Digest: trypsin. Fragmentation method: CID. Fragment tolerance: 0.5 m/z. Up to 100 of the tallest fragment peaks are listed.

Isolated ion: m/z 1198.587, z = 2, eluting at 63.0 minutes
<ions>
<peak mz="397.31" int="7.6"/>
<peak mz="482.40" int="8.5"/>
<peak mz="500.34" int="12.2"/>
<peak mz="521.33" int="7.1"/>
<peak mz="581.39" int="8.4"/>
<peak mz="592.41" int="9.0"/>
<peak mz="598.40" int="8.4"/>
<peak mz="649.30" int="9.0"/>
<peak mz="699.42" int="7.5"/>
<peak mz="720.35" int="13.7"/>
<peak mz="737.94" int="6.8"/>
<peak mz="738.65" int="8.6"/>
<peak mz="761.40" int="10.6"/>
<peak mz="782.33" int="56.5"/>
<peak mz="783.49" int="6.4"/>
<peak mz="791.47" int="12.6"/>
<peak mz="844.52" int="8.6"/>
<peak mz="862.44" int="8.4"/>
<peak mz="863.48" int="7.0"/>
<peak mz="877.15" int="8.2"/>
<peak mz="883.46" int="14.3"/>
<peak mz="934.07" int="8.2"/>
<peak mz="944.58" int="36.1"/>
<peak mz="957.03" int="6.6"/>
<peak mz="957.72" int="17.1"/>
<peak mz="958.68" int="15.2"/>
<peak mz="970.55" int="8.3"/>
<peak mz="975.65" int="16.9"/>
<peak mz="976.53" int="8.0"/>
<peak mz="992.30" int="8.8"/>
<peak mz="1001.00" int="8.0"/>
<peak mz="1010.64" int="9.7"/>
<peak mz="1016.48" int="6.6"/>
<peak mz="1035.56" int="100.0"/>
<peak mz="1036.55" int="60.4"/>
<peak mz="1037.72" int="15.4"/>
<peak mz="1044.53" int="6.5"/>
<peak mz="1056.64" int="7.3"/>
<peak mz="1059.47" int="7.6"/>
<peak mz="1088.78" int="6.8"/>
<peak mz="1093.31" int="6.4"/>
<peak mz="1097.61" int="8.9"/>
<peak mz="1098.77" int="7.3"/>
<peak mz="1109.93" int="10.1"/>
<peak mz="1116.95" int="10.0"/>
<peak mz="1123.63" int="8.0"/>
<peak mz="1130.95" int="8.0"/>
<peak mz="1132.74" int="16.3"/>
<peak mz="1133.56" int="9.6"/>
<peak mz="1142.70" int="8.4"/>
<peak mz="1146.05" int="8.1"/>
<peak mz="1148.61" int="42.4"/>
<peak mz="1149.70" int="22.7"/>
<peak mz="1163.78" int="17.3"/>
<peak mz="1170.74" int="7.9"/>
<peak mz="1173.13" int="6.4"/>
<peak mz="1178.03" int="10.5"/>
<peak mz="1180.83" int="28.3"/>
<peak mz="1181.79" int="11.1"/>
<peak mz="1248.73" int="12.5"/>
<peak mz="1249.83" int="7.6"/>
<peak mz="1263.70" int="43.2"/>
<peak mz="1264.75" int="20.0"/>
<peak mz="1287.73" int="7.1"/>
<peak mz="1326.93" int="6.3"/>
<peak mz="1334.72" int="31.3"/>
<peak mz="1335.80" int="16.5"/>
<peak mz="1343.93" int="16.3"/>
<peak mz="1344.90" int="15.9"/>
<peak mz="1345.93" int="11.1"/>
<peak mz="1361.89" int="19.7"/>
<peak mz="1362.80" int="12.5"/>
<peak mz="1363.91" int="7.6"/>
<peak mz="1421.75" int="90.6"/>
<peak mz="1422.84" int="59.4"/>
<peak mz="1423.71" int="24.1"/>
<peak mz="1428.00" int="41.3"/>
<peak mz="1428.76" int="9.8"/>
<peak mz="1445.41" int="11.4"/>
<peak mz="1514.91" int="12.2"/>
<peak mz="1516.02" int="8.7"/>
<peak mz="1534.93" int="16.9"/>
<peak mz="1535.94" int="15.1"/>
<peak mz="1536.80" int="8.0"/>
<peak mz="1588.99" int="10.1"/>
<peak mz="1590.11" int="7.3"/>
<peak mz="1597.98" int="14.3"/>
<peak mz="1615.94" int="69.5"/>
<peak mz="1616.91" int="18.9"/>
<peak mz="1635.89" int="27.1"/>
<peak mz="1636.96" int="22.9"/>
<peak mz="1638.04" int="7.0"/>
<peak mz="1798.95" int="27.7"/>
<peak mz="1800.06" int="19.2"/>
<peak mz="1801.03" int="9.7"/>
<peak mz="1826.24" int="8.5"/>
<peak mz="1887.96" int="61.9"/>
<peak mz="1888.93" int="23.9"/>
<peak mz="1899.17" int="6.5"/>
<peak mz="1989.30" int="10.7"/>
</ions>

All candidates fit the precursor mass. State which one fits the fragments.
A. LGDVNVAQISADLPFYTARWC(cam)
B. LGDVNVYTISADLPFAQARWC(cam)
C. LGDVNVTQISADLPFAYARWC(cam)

B, that is, LGDVNVYTISADLPFAQARWC(cam). Ion types: b and y; matched: 6 for A, 21 for B and 10 for C.

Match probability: 99%
Peak assignments: y8 = 1035.56, y12 = 1421.75, y8 isotope = 1036.55, y12 isotope = 1422.84, y10 = 1263.70, y9 = 1148.61, y11 = 1334.72, y15 = 1798.95, y14 = 1635.89, y14 isotope = 1636.96, y9 isotope = 1149.70, y10 isotope = 1264.75, b13 = 1361.89, y15 isotope = 1800.06, b9 = 975.65, y13 = 1534.93, y11 isotope = 1335.80, y13 isotope = 1535.94, y5 = 720.35, y6 = 791.47, b13 isotope = 1362.80, b12 = 1248.73, b7 = 761.40, y4 = 592.41, b8-H2O = 844.52, b5-NH3 = 482.40, b6-NH3 = 581.39, b6 = 598.40, b8 = 862.44, b9 isotope = 976.53, b12 isotope = 1249.83, y3 = 521.33, b10-H2O = 1044.53